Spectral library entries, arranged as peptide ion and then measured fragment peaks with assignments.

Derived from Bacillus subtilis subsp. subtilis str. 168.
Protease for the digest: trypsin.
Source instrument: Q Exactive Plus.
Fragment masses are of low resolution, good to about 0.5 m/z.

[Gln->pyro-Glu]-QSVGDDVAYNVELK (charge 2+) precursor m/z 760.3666
261.4 10
315.0 11
316.0 10
358.0 10
387.0 25
389.3 15 y3
501.3 11
554.2 42
572.2 28
585.2 38 b6
602.4 36 y5
656.2 26
657.1 13
661.4 25 y12++
666.2 23 b7-H2O
667.4 51
684.2 57 b7
685.3 100
715.2 11
723.5 9
724.3 10
729.9 14
836.6 75 y7
899.9 13
918.1 50 b9
935.6 15 y8
945.6 16
1050.4 15 y9
1074.5 19
1099.5 12
1113.5 9 b11-H2O
1131.4 26 b11
1159.4 10
1187.7 15
1188.7 10
1258.6 11
1274.5 12
1373.1 24
1373.8 11
1374.8 9
Probability: 0.99

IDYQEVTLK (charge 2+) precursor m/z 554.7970
229.1 14 b2
286.1 14
292.0 8
299.1 10
312.3 12
327.1 27
329.2 12
357.2 14
358.3 9
361.2 24
385.2 15
426.2 13
440.8 32 y7++
460.5 14 y4
498.3 9
499.3 13
508.4 14
509.3 12
510.4 9
519.4 21
536.3 8
589.5 41 y5
606.4 8
607.7 18
608.6 30
609.4 19
610.4 9
717.6 33 y6
719.6 6
720.5 13
721.5 25
722.5 35
723.6 22
730.2 7
748.5 11 b6
880.6 100 y7
936.5 16
960.7 8
993.7 8
995.6 26 y8
Probability: 0.99

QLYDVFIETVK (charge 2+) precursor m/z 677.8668
196.1 4
214.2 3 a2
224.1 9 b2-H2O
242.2 3 b2
347.3 10 y3
387.2 5 b3-H2O
405.2 5 b3
458.3 4 y4-H2O
476.4 27 y4
502.3 25 b4-H2O
503.1 43 b4-NH3
504.1 3 b4-NH3 iso1
557.2 5 y9++
573.4 4
574.1 14
577.6 4
586.6 4
589.4 28 y5
601.3 16 b5-H2O
602.1 37
619.5 3 b5
718.4 3 y6-H2O
736.4 100 y6
737.5 4 y6 iso1
748.3 9 b6-H2O
749.1 20
766.1 2
835.5 40 y7
861.5 16 b7-H2O
862.3 15
880.4 2
950.5 26 y8
990.5 11 b8-H2O
1073.5 6
1091.4 5
1095.7 3
1113.5 56 y9
1114.6 3 y9 iso1
1172.1 3
1173.2 7
Probability: 0.99

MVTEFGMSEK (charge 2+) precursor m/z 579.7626
202.3 2
203.1 11 a2
231.0 17 b2
244.2 2
310.3 5
317.1 2
332.2 4 b3
333.2 2
356.1 2
363.3 5 y3
415.5 3
434.1 2
442.6 4
447.3 2
455.8 12 y8-H2O++
461.1 2
464.7 5 y8++
465.5 3
494.3 5 y4
505.4 4
535.3 4
544.2 3
547.6 3
551.4 18 y5
552.4 6 y5 iso1
590.3 3 b5-H2O
608.3 4 b5
698.3 26 y6
699.4 5 y6 iso1
778.2 2
796.4 3 b7
827.4 12 y7
883.0 2
910.6 4
928.5 100 y8
929.6 18 y8 iso1
994.1 2
1009.5 4 y9-H2O
1027.5 5 y9
1028.5 2 y9 iso1
Probability: 0.99